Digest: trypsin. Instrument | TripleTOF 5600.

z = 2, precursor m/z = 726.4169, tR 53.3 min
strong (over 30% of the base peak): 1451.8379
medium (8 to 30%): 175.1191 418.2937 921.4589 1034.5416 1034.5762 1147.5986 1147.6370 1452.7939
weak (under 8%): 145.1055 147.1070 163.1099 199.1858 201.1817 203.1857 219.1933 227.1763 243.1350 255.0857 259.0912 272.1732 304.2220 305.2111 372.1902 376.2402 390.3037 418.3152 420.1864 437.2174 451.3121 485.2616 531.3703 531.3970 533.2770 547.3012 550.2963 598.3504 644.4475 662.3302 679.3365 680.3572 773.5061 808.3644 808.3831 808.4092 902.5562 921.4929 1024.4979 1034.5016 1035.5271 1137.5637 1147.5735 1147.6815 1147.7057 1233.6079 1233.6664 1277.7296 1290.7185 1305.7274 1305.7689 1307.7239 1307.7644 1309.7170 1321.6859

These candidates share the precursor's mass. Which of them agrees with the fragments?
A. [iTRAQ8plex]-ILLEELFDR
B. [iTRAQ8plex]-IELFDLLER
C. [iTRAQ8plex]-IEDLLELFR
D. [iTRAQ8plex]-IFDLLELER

A, that is, [iTRAQ8plex]-ILLEELFDR.

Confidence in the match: 99%
Peak assignments: 175.1191: y1, 305.2111: tag ion, 390.3037: a1, 418.2937: b1, 420.1864: y3-NH3, 437.2174: y3, 485.2616: int LLEE, 531.3703: b2, 533.2770: y4-NH3, 550.2963: y4, 679.3365: y5, 773.5061: b4, 808.3831: y6, 902.5562: b5, 921.4589: y7, 1034.5416: y8, 1277.7296: b8, 1451.8379: precursor